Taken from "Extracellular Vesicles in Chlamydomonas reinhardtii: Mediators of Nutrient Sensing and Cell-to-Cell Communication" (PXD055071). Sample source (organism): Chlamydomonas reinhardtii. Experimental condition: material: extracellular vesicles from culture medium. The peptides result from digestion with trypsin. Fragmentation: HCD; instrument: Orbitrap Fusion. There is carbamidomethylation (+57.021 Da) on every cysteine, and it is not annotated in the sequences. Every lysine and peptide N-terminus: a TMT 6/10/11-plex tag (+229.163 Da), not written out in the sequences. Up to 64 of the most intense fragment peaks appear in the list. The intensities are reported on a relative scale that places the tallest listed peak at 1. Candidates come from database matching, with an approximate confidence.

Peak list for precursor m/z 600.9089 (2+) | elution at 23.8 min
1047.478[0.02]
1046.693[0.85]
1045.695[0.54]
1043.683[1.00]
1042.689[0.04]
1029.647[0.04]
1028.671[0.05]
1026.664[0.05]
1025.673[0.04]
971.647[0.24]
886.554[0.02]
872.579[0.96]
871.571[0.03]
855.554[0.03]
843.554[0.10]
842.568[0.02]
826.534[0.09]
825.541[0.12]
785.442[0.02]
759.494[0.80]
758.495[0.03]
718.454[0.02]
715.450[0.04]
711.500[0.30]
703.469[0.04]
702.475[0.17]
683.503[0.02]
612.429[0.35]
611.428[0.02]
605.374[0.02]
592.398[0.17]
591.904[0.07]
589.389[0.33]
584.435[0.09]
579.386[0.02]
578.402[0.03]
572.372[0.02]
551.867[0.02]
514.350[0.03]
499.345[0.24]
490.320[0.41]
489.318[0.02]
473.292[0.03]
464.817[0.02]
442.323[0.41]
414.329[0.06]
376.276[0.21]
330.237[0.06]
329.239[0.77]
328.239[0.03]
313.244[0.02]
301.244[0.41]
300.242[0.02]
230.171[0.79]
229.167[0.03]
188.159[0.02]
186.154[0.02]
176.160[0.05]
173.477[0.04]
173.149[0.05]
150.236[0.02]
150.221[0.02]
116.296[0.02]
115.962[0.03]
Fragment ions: tag ion (230.171), a1+ (301.244), b1+ (329.239), y1+ (376.276), a2+ (414.329), b2+ (442.323), y2-NH3+ (473.292), y2+ (490.320), b3+ (499.345), a4+ (584.435), y3+ (589.389), precursor-H2O++ (591.904), precursor-NH3++ (592.398), b4+ (612.429), a5+ (683.503), y4+ (702.475), b5+ (711.500), y5+ (759.494), b6+ (825.541), y6-NH3+ (855.554), y6+ (872.579)
Putative peptide: VIGLVNK
Conf.: 99%
Modifications: only the fixed ones | Chemical formula: C50[13C]8H103N11[15N]2O13 | Theoretical neutral mass: 1199.8007 Da | Matched intensity: 63% | Bond coverage: 6 of 6 | Protein match: Dynamin-related GTPase (CHLRE_05g245950v5, A0A2K3DS62) | Protein positions: 4-10 | Protein's organism: Chlamydomonas reinhardtii